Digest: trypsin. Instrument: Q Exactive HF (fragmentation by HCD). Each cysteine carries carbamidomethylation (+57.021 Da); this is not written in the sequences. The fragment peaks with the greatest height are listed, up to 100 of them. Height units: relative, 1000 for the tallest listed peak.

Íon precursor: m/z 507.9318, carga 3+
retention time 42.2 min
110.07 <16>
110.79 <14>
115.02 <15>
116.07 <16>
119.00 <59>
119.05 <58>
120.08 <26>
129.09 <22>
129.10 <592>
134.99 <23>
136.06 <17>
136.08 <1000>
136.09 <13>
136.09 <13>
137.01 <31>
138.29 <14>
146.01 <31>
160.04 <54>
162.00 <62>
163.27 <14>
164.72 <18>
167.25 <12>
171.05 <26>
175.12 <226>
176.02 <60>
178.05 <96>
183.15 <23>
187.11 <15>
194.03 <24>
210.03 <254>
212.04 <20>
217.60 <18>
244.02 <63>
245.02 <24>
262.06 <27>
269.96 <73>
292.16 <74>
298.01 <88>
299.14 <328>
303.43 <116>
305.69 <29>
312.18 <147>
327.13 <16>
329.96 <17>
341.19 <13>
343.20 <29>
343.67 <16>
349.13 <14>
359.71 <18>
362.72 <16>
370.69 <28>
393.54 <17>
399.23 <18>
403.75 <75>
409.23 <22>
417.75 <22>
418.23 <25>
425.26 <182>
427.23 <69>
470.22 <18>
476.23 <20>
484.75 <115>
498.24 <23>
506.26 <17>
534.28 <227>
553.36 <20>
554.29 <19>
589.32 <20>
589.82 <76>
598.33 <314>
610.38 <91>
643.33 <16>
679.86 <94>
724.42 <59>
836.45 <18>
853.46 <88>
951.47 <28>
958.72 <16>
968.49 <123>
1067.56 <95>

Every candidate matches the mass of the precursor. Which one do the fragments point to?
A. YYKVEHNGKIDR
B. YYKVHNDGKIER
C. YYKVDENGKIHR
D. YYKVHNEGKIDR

C = YYKVDENGKIHR.

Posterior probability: 0.99
Interpreted peaks: 175.12: y_1, 312.18: y_2, 425.26: y_3, 553.36: y_4, 610.38: y_5, 305.69: y_5^2, 724.42: y_6, 362.72: y_6^2, 853.46: y_7, 427.23: y_7^2, 968.49: y_8, 484.75: y_8^2, 1067.56: y_9, 534.28: y_9^2, 598.33: y_10^2, 399.23: y_10^3, 679.86: y_11^2, 327.13: b_2, 554.29: b_4, 418.23: y_7-H2O^2, 951.47: y_8-NH3, 476.23: y_8-NH3^2, 589.32: y_10-H2O^2, 589.82: y_10-NH3^2, 299.14: a_2, 292.16: int YK, 343.20: int KVD, 506.26: int YKVD, 110.07: immonium H, 136.08: immonium Y